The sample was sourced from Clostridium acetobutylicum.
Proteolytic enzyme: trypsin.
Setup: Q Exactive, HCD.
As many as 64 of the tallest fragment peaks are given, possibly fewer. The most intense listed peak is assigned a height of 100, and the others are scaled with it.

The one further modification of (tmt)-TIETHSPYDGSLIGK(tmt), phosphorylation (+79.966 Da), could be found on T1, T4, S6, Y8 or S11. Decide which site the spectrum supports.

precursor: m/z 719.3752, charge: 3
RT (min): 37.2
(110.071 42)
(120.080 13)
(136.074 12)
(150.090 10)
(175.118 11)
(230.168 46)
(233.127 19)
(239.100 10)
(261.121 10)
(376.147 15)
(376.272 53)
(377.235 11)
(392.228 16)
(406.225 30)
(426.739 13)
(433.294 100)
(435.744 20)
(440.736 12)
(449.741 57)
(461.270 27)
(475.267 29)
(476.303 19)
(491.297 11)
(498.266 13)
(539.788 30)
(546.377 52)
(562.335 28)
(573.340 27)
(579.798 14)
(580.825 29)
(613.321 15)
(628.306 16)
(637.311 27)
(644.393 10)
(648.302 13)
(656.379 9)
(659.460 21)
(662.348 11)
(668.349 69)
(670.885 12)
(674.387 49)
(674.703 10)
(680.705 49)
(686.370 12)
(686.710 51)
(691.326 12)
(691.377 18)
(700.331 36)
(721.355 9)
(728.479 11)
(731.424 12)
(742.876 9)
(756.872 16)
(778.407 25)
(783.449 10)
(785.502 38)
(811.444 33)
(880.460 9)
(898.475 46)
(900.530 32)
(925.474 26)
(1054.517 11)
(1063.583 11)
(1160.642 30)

It sits on S11: (tmt)-TIETHSPYDGS(ph)LIGK(tmt). Modification at S11 explains b8^2+ at 579.798 and b9^2+ at 637.311; modification at Y8 does not. Fits S11, not S6: b6^2+ at 449.741, b9^2+ at 637.311 and b6 at 898.475. b6^2+ at 449.741, b4 at 674.387 and b6 at 898.475: consistent with S11, not with T4.

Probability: 99%
Peak labels:
376.272 → y1
433.294 → y2
546.377 → y3
659.460 → y4
573.340 → b3
674.387 → b4
811.444 → b5
406.225 → b5^2+
898.475 → b6
449.741 → b6^2+
498.266 → b7^2+
579.798 → b8^2+
637.311 → b9^2+
728.479 → y5-H3PO4
785.502 → y6-H3PO4
900.530 → y7-H3PO4
1063.583 → y8-H3PO4
1160.642 → y9-H3PO4
580.825 → y9-H3PO4^2+
656.379 → b4-H2O
880.460 → b6-H2O
440.736 → b6-H2O^2+
628.306 → b9-H2O^2+
700.331 → b11-H3PO4^2+
756.872 → b12-H3PO4^2+
783.449 → a5
686.710 → parent-H3PO4^3+
233.127 → int PY-CO
261.121 → int PY
376.147 → int PYD
110.071 → H immonium
136.074 → Y immonium
230.168 → whole tag